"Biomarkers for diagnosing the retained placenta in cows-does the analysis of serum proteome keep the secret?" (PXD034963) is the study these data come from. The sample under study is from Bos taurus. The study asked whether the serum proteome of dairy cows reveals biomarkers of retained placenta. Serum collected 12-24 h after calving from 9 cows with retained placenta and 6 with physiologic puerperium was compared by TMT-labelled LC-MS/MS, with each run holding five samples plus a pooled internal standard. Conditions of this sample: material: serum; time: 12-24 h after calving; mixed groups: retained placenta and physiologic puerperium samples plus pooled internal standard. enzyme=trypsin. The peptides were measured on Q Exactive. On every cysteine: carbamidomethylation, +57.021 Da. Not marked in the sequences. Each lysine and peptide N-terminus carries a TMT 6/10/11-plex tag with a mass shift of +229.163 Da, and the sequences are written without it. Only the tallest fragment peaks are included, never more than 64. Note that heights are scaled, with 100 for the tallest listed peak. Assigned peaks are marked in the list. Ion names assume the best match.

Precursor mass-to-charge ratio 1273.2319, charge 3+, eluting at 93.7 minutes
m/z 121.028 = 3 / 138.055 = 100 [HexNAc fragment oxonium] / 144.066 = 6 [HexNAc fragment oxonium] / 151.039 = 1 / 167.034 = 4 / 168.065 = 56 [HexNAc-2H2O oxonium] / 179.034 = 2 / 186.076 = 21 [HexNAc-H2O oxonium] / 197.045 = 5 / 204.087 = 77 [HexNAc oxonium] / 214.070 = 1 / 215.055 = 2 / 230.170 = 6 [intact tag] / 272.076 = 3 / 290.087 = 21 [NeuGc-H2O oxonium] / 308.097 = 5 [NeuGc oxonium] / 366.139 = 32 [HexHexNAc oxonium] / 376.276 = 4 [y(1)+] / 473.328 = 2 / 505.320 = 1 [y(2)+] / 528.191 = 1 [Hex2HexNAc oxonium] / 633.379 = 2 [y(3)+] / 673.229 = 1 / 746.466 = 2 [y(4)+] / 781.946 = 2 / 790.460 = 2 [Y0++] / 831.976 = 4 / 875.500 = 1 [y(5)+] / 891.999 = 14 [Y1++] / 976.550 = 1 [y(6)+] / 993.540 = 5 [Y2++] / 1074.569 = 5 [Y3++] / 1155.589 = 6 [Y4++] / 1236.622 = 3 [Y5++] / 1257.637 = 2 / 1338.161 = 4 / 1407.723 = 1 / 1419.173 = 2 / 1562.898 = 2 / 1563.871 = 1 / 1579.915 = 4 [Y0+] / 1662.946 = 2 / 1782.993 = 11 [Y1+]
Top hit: FN(HexNAc4Hex5NeuGc2)LTEIQEK picked at isotope +1, probability 90%
Molecular formula: C150[13C]8H256N20[15N]2O84; Theoretical neutral mass: 3815.6646 Da; Intensity explained: 89%; Backbone bonds with an ion: 6 of 8; Observed mass: 3816.674 Da (M+1 peak); Residues the ladder does not order: F1-L3